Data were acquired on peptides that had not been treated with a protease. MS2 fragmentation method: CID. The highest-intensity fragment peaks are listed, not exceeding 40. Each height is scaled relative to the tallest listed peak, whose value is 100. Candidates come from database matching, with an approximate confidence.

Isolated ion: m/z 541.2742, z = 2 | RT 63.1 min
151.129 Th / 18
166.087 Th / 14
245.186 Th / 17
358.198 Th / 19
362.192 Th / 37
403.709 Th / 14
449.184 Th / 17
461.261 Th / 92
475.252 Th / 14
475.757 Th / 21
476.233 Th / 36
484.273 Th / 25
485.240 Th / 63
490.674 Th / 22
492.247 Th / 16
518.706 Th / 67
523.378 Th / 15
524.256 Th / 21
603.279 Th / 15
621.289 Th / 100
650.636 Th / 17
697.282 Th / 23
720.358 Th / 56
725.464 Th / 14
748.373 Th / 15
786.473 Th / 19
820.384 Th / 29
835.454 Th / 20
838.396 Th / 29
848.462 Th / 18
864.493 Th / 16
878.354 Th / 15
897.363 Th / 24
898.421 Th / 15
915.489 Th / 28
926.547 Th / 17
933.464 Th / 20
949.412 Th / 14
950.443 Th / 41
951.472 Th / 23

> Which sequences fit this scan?
GLYTGEVTEI [99%]

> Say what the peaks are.
- 362.192: y3
- 461.261: y4
- 492.247: b5
- 603.279: b6-H2O
- 621.289: b6
- 720.358: b7
- 748.373: y7
- 950.443: b9

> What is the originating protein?
DNA repair protein RAD51 homolog 4 (RAD51D, O75771), residues 96 to 105.

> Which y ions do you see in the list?
y3, y4 and y7.